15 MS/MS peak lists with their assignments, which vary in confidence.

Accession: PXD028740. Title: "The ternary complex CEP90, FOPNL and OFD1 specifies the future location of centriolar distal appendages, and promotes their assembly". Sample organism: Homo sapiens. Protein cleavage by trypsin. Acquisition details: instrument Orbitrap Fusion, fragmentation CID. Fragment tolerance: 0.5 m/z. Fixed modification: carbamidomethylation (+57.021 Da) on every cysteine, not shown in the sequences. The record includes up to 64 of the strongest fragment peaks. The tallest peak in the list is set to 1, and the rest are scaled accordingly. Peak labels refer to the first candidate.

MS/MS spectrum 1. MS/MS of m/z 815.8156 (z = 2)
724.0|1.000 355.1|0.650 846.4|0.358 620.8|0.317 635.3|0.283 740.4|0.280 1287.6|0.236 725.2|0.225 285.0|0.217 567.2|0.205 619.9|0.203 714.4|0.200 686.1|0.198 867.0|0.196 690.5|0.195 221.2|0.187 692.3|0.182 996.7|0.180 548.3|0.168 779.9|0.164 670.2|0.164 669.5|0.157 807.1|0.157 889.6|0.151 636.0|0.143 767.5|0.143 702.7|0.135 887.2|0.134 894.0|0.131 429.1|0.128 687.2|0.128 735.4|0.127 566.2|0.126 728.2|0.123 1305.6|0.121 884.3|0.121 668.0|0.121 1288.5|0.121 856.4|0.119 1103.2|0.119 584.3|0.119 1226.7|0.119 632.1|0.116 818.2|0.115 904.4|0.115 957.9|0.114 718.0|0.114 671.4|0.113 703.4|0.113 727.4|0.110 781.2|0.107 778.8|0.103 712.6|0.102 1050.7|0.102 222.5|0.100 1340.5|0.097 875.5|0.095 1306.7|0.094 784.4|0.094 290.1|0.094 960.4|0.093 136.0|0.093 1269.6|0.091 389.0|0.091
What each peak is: 584.3: y7, 728.2: y9, 566.2: b7, 740.4: b9, 960.4: b11, 1305.6: b16, 290.1: b3-H2O, 548.3: b7-H2O, 635.3: b8-H2O, 1287.6: b16-H2O, 807.1: precursor-H2O++, 136.0: immonium Y, 1288.5: b16-H2O 13C, 1306.7: b16 13C
Peptide call: GSYGSGGSSYGSGGGSYGS
Match probability: 0.90

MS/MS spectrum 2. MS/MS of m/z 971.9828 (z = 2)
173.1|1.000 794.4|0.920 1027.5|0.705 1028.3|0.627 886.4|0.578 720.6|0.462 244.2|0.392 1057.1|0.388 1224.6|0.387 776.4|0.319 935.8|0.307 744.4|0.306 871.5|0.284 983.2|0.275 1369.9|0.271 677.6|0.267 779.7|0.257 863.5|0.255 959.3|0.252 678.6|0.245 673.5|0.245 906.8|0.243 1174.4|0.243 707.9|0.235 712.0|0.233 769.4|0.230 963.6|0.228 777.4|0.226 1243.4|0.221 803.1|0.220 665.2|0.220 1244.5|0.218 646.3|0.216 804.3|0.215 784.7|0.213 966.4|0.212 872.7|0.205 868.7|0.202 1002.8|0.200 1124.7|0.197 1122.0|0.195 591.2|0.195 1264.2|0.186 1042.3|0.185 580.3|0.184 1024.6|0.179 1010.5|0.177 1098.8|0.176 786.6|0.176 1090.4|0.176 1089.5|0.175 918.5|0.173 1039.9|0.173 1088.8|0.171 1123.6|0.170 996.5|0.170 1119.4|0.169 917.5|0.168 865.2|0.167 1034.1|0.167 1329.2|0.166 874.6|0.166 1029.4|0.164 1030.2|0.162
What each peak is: 173.1: y2, 646.3: b6, 1027.5: b9, 1124.7: b10, 720.6: b13++, 776.4: b7-NH3, 863.5: b8-NH3, 1010.5: b9-NH3, 244.2: y3 or b2
Peptide call: KDPSAFFSFPVTDFIAPG
Match probability: 0.80
Other possibilities: none of these (0.20)

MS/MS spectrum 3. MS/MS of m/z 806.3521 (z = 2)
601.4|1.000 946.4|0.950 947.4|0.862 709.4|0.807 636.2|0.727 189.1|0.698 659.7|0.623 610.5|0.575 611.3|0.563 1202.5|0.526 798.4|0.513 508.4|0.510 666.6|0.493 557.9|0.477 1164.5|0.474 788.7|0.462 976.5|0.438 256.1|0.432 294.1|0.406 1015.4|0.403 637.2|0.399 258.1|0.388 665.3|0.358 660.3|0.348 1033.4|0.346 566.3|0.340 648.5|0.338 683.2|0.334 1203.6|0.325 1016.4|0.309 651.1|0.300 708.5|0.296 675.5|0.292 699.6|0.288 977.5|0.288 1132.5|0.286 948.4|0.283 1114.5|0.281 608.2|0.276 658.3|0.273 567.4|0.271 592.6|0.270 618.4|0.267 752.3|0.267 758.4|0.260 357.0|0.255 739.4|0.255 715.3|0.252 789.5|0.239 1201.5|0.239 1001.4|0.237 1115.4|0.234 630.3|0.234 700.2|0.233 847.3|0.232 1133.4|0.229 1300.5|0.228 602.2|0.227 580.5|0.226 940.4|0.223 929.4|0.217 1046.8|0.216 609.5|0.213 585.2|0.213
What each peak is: 294.1: y3, 976.5: y10, 636.2: b6, 847.3: b8, 946.4: b9, 1033.4: b10, 1132.5: b11, 258.1: b3-H2O, 715.3: b7-H2O, 929.4: b9-NH3, 1015.4: b10-H2O, 1114.5: b11-H2O, 1201.5: b12-H2O, 1300.5: b13-H2O, 608.2: a6, 637.2: b6 13C, 977.5: y10 13C, 1016.4: b10-H2O 13C, 1115.4: b11-H2O 13C, 1133.4: b11 13C
Peptide call: MSGECAPNVSVSVSTS
Match probability: 0.90

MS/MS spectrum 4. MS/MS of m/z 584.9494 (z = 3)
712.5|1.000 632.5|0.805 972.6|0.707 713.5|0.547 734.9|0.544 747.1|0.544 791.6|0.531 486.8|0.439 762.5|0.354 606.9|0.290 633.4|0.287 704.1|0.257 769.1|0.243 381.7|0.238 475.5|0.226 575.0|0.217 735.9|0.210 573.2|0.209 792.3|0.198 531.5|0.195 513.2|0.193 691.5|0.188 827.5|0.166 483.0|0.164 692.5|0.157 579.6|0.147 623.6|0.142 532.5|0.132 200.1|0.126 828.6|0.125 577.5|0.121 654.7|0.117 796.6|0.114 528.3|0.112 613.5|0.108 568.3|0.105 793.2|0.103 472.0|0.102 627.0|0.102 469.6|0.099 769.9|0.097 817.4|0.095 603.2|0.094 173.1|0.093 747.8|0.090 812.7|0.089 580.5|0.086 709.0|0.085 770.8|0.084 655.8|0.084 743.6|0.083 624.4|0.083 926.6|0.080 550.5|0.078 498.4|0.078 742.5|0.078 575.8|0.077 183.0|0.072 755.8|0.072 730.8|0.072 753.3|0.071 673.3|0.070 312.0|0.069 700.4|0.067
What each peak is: 827.5: y7, 483.0: y8++, 531.5: y9++, 575.0: y10++, 632.5: y11++, 712.5: y12++, 475.5: y12+++, 769.1: y13++, 513.2: y13+++, 812.7: y14++, 926.6: b8, 568.3: y5-NH3, 312.0: b3-H2O
Peptide call: ESLCDSPHQNLSRPL
Match probability: 0.99

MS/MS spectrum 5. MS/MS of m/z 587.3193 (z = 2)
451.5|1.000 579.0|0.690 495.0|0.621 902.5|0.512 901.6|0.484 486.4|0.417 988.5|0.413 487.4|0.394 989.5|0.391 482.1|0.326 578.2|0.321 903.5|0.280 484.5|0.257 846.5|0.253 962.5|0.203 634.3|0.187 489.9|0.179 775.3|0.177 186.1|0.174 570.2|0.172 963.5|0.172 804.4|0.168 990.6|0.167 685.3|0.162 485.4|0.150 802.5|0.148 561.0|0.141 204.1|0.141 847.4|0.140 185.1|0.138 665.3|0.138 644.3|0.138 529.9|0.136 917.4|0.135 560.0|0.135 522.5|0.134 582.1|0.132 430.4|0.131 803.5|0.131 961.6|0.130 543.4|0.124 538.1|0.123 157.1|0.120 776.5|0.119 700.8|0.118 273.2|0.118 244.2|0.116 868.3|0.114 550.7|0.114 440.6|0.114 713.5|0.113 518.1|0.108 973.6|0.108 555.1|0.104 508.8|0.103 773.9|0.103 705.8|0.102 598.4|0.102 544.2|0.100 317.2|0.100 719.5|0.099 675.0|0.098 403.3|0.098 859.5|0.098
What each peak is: 204.1: y2, 317.2: y3, 430.4: y4, 543.4: y5, 644.3: y6, 804.4: y7, 901.6: y8, 451.5: y8++, 988.5: y9, 495.0: y9++, 186.1: b2, 273.2: b3, 578.2: precursor-H2O++
Peptide call: ANSPCTIIIGK
Match probability: 0.99

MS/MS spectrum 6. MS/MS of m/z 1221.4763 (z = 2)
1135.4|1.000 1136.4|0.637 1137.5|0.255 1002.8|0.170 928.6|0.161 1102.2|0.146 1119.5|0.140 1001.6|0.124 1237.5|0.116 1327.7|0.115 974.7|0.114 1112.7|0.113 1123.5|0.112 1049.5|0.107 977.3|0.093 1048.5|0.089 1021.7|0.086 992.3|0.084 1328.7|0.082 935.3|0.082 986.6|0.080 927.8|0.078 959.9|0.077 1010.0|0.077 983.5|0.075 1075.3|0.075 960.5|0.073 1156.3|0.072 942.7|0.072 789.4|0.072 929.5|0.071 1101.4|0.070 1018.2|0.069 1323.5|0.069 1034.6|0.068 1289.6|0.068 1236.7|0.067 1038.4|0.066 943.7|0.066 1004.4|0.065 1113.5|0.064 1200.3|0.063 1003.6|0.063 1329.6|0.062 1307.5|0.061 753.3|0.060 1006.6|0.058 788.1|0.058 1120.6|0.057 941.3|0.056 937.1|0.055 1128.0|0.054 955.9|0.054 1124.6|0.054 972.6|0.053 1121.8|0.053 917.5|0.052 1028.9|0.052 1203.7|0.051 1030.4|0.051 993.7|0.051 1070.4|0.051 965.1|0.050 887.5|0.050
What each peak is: 941.3: y10, 1038.4: y11, 1135.4: y12, 1236.7: y13, 1323.5: y14, 935.3: b8, 1048.5: b9, 1119.5: b10, 1307.5: b12, 1030.4: b9-H2O, 1101.4: b10-H2O, 1289.6: b12-H2O, 1120.6: b10 13C, 1136.4: y12 13C
Peptide call: SEDSEEEELASTPPSSEDSASGSD
Match probability: 0.90

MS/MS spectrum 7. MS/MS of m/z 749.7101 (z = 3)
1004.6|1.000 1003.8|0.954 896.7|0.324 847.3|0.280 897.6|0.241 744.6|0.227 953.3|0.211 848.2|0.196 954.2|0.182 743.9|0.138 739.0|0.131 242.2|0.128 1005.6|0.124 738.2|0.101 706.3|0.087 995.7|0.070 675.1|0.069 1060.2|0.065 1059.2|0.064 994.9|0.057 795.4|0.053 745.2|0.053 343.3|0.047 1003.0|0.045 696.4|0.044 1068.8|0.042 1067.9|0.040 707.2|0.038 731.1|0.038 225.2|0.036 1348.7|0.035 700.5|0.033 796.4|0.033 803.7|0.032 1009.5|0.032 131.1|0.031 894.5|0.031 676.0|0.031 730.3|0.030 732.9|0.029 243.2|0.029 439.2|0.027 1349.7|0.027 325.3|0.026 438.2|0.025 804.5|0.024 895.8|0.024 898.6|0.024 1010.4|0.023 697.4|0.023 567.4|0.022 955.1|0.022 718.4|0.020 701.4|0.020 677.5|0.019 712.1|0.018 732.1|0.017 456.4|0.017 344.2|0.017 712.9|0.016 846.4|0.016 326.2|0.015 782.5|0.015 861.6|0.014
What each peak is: 439.2: y3, 567.4: y4, 696.4: y5, 795.4: y6, 894.5: y7, 1009.5: y8, 1348.7: y11, 675.1: y11++, 739.0: y12++, 803.7: y13++, 847.3: y14++, 896.7: y15++, 953.3: y16++, 1003.8: y17++, 1067.9: y18++, 242.2: b2, 343.3: b3, 456.4: b4, 225.2: b2-NH3, 325.3: b3-H2O, 743.9: precursor-H2O+++, 697.4: y5 13C, 796.4: y6 13C, 1010.4: y8 13C, 1349.7: y11 13C
Peptide call: LQTLVSEQPNKDVVEQM(diox)EK
Match probability: 0.90

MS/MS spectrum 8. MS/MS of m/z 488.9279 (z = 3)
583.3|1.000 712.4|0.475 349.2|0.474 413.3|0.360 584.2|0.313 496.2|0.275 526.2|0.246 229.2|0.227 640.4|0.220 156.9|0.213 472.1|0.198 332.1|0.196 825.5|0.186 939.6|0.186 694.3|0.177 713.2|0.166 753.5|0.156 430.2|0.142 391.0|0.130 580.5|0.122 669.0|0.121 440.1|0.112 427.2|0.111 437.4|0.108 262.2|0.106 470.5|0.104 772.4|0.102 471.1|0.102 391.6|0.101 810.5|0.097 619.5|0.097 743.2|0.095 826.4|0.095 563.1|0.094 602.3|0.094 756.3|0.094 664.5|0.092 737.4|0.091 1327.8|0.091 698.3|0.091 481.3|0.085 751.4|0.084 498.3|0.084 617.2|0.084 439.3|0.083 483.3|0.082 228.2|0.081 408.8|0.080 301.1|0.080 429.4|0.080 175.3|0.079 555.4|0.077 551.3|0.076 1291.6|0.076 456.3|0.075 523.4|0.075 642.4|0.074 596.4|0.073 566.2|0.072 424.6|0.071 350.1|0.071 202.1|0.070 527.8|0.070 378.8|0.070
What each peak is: 262.2: y2, 349.2: y3, 496.2: y4, 583.3: y5, 712.4: y6, 825.5: y7, 939.6: y8, 470.5: y8++, 640.4: b6, 753.5: b7, 602.3: b11++, 566.2: y5-NH3, 694.3: y6-H2O, 413.3: b4 or y7++, 483.3: precursor-H2O+++, 350.1: y3 13C, 584.2: y5 13C, 713.2: y6 13C, 826.4: y7 13C
Peptide call: AIDLINIESFSSR
Match probability: 0.99

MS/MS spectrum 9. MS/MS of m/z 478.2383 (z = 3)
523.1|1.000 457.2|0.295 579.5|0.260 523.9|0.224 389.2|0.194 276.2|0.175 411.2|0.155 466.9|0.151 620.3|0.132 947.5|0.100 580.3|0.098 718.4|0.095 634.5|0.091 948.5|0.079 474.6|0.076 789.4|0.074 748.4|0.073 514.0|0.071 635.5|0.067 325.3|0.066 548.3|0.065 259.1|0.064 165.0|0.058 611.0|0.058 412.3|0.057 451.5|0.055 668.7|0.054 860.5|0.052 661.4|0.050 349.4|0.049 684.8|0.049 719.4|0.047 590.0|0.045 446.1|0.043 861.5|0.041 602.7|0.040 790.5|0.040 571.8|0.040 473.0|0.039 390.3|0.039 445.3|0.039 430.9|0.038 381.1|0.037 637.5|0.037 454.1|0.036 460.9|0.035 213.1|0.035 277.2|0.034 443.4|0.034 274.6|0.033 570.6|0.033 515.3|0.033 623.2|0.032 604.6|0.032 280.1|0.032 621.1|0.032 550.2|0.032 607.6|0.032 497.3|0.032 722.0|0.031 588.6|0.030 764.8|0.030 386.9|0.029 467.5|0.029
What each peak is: 213.1: y2, 411.2: y4, 548.3: y5, 661.4: y6, 718.4: y7, 789.4: y8, 860.5: y9, 430.9: y9++, 947.5: y10, 523.1: y11++, 579.5: y12++, 276.2: b2, 389.2: b3, 611.0: b12++, 634.5: y13-H2O++, 259.1: b2-NH3, 390.3: b3 13C, 412.3: y4 13C, 719.4: y7 13C, 790.5: y8 13C
Peptide call: M(ox)QLPSAAGLHPTGH
Match probability: 0.99

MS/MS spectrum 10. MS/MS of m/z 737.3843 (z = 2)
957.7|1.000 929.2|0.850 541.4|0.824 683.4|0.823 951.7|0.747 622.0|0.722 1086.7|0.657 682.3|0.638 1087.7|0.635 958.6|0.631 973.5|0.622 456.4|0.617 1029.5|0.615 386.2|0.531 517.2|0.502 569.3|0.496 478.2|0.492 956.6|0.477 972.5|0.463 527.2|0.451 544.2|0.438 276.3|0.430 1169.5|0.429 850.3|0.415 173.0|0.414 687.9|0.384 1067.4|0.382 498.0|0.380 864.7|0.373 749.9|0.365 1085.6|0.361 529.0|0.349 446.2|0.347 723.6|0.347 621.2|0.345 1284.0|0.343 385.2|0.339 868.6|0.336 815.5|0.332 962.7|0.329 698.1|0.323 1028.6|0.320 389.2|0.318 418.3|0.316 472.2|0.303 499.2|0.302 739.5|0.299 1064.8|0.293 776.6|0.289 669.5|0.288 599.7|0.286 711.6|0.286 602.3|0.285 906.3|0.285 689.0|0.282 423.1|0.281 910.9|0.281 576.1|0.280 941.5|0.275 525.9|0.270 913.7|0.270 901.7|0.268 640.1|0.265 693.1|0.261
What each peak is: 276.3: y3, 389.2: y4, 957.7: y10, 1028.6: y11, 446.2: b4, 517.2: b5, 901.7: b9, 972.5: b10, 1085.6: b11, 958.6: y10 13C
Peptide call: MSQVAPSLSALIGEA
Match probability: 0.85
Other possibilities: none of these (0.15)

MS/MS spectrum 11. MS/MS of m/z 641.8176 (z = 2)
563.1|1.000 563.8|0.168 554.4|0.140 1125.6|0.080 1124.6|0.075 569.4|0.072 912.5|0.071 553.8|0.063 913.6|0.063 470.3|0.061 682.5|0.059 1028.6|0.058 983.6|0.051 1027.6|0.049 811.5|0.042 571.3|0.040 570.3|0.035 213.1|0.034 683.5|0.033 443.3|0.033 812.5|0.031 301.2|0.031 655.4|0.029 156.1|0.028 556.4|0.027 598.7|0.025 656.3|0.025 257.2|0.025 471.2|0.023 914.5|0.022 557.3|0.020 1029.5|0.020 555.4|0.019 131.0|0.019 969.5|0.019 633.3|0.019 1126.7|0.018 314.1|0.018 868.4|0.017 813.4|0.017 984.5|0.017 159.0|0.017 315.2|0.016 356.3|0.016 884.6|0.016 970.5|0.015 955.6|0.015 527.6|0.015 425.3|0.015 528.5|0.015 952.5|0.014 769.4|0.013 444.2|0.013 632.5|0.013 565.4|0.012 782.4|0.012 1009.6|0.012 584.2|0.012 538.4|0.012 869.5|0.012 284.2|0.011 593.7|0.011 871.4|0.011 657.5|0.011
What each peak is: 156.1: y1, 257.2: y2, 470.3: y4, 569.4: y5, 682.5: y6, 811.5: y7, 912.5: y8, 1027.6: y9, 1124.6: y10, 563.1: y10++, 553.8: y10-H2O++, 471.2: y4 13C, 570.3: y5 13C, 683.5: y6 13C
Peptide call: SAPDTELVNVTH
Match probability: 0.99

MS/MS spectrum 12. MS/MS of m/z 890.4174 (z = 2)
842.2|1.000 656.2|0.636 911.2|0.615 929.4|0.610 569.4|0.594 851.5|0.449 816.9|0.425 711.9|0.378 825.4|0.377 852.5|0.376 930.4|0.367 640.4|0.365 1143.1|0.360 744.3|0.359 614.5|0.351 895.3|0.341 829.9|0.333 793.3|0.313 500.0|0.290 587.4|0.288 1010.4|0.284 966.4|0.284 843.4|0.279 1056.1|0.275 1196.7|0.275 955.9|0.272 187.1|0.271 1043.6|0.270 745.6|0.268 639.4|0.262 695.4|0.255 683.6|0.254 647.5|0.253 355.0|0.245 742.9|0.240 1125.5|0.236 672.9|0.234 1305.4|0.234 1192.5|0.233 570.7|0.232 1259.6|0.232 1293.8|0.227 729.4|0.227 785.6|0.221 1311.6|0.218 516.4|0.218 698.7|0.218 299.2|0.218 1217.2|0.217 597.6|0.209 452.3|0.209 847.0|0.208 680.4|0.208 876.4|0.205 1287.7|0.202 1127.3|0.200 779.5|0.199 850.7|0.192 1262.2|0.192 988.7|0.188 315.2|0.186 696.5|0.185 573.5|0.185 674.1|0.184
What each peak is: 639.4: y6, 851.5: y8, 729.4: b7, 842.2: b8, 929.4: b9, 640.4: b6-H2O, 1311.6: b13-H2O, 843.4: b8 13C, 930.4: b9 13C
Peptide call: EEGVNEALSPDTSVSVF
Match probability: 0.60
Other possibilities: none of these (0.40)

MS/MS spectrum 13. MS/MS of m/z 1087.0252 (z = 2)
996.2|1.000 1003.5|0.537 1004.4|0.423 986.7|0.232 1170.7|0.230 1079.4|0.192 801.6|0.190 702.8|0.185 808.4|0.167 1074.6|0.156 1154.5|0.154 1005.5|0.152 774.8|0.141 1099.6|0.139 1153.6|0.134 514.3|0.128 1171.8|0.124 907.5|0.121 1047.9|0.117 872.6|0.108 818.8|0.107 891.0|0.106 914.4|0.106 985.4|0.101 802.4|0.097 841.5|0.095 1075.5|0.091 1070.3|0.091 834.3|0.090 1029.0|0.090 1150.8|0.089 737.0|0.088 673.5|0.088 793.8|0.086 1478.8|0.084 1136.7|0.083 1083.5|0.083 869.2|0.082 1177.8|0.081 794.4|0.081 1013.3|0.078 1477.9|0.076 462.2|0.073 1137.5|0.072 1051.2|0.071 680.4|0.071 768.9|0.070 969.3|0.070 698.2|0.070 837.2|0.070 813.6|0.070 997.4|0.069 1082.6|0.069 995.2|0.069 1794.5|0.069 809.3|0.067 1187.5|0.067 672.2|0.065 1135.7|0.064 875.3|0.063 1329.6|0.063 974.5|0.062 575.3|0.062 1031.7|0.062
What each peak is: 1003.5: y9, 1074.6: y10, 1187.5: y11, 872.6: b9, 1099.6: b11, 1170.7: b12, 985.4: y9-H2O, 1082.6: b11-NH3, 1153.6: b12-NH3, 1004.4: y9 13C, 1075.5: y10 13C, 1171.8: b12 13C
Peptide call: GINLSSGDQNLAPEIGM(ox)QEIA
Match probability: 0.60
Other possibilities: none of these (0.40)

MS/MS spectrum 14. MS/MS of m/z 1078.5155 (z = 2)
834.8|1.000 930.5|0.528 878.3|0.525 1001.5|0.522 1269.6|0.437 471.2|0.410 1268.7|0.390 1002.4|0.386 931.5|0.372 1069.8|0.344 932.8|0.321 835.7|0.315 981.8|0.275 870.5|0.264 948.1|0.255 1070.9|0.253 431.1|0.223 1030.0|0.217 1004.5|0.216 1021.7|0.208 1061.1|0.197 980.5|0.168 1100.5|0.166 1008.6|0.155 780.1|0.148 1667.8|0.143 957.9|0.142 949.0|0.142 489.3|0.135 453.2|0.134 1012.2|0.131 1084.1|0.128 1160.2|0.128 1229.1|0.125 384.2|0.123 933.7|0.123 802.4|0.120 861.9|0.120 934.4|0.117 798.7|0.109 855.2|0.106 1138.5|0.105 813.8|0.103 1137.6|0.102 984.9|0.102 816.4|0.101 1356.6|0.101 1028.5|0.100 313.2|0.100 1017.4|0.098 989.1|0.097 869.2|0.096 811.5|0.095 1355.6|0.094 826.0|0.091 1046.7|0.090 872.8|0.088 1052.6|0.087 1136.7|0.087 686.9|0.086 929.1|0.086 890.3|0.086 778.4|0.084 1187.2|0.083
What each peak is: 431.1: y4, 816.4: y7, 930.5: y9, 1001.5: y10, 1100.5: y11, 1268.7: y13, 1355.6: y14, 1667.8: y18, 834.8: y18++, 878.3: y19++, 489.3: b6, 1012.2: b23++, 384.2: b5-H2O, 471.2: b6-H2O, 870.5: b11-H2O, 1137.6: b14-H2O, 1069.8: precursor-H2O++, 931.5: y9 13C, 1002.4: y10 13C
Peptide call: AGTATSPAGSSPAVAGGTQRPAED
Match probability: 0.90

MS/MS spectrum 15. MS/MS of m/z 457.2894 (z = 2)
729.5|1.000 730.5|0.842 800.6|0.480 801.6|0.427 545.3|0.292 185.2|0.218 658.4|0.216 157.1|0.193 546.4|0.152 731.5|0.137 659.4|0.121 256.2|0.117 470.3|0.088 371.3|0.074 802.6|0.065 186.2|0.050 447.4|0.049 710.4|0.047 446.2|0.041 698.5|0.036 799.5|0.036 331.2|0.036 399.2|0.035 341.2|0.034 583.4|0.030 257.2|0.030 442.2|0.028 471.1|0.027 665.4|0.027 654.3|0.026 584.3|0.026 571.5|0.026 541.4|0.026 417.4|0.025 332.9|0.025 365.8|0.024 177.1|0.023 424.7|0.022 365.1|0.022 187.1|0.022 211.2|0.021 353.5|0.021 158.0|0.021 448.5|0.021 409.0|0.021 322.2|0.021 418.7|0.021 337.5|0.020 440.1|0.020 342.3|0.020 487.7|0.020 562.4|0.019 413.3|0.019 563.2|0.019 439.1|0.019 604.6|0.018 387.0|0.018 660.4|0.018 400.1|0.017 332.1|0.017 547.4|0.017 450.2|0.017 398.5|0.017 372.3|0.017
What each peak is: 331.2: y3, 446.2: y4, 545.3: y5, 658.4: y6, 729.5: y7, 800.6: y8, 185.2: b2, 256.2: b3, 583.4: b6, 654.3: b7, 157.1: a2, 341.2: a4, 659.4: y6 13C
Peptide call: LAAIVDAIK
Match probability: 0.99